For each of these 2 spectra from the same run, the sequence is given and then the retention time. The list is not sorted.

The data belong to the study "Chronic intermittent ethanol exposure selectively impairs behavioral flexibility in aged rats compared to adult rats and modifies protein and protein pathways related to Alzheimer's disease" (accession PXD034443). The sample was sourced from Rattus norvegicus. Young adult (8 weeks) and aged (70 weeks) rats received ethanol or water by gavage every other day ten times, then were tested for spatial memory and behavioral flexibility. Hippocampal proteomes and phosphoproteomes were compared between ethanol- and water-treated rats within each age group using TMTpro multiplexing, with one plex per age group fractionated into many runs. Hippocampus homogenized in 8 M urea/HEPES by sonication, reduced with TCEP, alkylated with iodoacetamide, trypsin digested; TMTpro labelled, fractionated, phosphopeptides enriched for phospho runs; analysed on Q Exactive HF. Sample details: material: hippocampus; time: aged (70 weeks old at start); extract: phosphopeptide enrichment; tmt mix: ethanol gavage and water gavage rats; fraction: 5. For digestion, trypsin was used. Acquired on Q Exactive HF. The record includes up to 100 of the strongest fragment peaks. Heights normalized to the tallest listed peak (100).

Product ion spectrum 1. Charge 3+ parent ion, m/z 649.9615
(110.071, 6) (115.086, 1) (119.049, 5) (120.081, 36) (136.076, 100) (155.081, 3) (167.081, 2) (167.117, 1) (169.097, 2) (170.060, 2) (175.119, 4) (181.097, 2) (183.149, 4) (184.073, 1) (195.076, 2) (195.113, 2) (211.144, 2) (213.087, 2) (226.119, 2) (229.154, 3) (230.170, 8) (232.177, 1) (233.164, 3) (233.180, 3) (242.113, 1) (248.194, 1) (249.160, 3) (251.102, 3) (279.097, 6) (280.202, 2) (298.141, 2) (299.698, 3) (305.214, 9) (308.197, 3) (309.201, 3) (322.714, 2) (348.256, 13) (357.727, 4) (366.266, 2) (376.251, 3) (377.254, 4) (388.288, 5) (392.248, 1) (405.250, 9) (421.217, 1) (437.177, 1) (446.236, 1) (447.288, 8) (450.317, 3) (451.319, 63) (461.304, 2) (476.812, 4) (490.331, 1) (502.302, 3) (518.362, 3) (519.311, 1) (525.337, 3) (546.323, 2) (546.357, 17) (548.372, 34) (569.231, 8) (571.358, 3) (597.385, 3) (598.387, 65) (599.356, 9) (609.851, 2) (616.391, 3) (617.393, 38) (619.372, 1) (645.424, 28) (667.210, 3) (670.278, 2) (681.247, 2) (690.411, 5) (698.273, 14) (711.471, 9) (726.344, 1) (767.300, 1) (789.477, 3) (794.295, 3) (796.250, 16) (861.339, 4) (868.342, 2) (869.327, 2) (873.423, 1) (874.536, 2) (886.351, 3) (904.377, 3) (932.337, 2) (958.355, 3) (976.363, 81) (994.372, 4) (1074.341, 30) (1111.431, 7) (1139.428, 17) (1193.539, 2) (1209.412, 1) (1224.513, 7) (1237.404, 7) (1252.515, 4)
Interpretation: [+42.0106]-GT[+79.9663]RDDEYDYLFK[+304.2071]
Estimated confidence: 99%
Ion assignments:
451.32 → y1
598.39 → y2
299.70 → y2^2
711.47 → y3
874.54 → y4
667.21 → b5
796.25 → b6
1074.34 → b8
1237.40 → b9
569.23 → b5-H3PO4
698.27 → b6-H3PO4
861.34 → b7-H3PO4
976.36 → b8-H3PO4
1139.43 → b9-H3PO4
1252.52 → b10-H3PO4
1209.41 → a9
251.10 → int(YD-CO)
279.10 → int(YD)
120.08 → imm(F)
136.08 → imm(Y)
305.21 → cleaved tag
Retention time: 105.1 min

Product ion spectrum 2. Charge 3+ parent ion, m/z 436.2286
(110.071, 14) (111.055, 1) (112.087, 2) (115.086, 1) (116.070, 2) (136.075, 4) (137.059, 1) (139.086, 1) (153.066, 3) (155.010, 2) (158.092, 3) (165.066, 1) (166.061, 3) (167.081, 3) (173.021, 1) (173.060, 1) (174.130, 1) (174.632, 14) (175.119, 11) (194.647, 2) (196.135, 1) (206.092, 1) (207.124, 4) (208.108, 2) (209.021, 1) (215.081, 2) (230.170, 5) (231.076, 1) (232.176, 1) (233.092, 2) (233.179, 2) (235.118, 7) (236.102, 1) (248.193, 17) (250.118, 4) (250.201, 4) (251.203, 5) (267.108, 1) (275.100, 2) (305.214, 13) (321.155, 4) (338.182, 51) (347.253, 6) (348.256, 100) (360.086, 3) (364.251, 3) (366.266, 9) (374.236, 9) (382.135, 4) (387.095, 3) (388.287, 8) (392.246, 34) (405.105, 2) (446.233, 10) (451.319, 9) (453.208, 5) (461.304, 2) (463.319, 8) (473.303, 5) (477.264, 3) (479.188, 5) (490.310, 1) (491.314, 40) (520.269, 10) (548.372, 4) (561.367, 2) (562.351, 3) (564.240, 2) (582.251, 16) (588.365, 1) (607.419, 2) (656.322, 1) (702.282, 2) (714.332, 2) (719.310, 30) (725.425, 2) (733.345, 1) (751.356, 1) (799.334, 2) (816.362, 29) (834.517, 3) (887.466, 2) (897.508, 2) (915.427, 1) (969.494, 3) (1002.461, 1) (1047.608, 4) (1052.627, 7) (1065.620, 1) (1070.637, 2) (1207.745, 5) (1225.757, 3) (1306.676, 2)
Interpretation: [+304.2071]-SVPHEDYR
Estimated confidence: 99%
Ion assignments:
175.12 → y1
338.18 → y2
453.21 → y3
582.25 → y4
719.31 → y5
816.36 → y6
915.43 → y7
392.25 → b1
491.31 → b2
588.37 → b3
725.43 → b4
969.49 → b6
158.09 → y1-NH3
321.16 → y2-NH3
564.24 → y4-H2O
702.28 → y5-NH3
799.33 → y6-NH3
473.30 → b2-H2O
364.25 → a1
463.32 → a2
1306.68 → parent
207.12 → int(PH-CO)
235.12 → int(PH)
267.11 → int(HE)
382.14 → int(HED)
479.19 → int(PHED)
110.07 → imm(H)
112.09 → imm(R-NH3)
136.08 → imm(Y)
305.21 → cleaved tag
Retention time: 31.8 min